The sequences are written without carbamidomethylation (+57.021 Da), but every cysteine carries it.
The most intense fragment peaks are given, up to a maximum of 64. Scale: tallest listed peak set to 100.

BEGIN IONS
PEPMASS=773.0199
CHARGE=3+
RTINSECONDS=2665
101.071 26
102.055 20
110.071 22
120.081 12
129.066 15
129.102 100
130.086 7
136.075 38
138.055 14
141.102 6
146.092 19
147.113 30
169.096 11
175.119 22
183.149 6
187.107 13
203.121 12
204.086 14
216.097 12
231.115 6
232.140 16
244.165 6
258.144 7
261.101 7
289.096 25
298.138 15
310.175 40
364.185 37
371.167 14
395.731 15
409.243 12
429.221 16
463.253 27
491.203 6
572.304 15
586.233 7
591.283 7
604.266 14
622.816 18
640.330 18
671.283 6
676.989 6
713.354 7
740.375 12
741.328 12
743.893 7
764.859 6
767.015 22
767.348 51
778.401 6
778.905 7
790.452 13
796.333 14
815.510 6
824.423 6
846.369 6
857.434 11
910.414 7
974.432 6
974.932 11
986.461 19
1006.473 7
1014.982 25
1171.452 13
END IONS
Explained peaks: y1 +R (175.119); y2 +G (232.140); y5 +DQE (604.266); y6 +H (741.328); y6^2 (371.167); y10 (1171.452); y10^2 (586.233); y12^2 +GI (671.283); y14^2 +SY (796.333); y18^2 (1014.982); y18^3 (676.989); b2 +QC (289.096); y8-H2O^2 (491.203); y18-NH3^2 (1006.473); a1 (101.071); a2 (261.101); precursor-H2O^3 (767.015); precursor-NH3^3 (767.348); imm. E (102.055); imm. H (110.071); imm. Y (136.075)
Candidates, best first:
* QCPLKVSYGIGDEEHDQEGR 90%
Modifications: only the fixed ones
Elemental formula: C96H149N29O36S
Precursor mass error: -2.7 ppm
Share of listed intensity explained: 37%
Bond coverage: 8 of 19
Protein: DNA repair nuclease/redox regulator APEX1 (APEX1, P27695)
Protein positions: 137-156
Observed mass: 2316.038 Da
Order not fixed by the main ion series: Q1-C2, P3-V6, S7-Y8, G9-I10, G11-E14, D16-E18

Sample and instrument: Taxonomy: Homo sapiens. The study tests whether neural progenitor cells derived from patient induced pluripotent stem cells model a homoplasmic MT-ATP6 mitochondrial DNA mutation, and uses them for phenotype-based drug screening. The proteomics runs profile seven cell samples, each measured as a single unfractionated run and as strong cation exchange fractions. Conditions of this sample: method: strong cation exchange fractionation; extract: strong cation exchange peptide fraction; fraction: SCX fraction 5. Peptides were produced with trypsin as the protease. The experiment used HCD for fragmentation.